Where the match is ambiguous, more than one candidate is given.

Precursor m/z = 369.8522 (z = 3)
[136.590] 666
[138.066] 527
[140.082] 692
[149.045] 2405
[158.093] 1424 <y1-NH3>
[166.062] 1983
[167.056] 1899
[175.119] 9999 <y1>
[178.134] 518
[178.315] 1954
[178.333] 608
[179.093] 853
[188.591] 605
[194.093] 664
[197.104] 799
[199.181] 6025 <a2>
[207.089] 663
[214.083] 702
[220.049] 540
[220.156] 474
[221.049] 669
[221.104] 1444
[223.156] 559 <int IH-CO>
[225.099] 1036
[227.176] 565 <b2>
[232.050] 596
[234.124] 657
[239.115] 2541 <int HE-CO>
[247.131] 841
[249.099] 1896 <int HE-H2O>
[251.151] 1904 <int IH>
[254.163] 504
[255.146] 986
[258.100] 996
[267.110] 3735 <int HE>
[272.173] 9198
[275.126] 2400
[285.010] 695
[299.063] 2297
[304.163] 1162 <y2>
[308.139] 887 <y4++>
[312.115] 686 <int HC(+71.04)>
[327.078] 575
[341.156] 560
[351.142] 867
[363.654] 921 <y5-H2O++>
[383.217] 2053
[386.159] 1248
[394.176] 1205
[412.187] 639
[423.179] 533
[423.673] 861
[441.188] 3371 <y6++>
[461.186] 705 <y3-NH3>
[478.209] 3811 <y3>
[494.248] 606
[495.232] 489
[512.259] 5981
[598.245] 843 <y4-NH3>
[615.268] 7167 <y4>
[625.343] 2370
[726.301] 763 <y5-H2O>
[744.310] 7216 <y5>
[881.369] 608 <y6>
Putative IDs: {"LIHEHC(+71.04)ER": "99%"}
Modifications: propionamide on C6
Formula: C46H74N16O14S
Precursor mass error: +5.1 ppm
Intensity explained: 50%
Backbone bonds with an ion: 6 of 7
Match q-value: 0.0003

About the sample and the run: Recorded for this sample: organism: Arabidopsis thaliana; material: recombinant DMC1 protein purified from Escherichia coli; treatment: in vitro ubiquitination assay. Cleaved with trypsin. Instrument for these spectra: Orbitrap Fusion Lumos.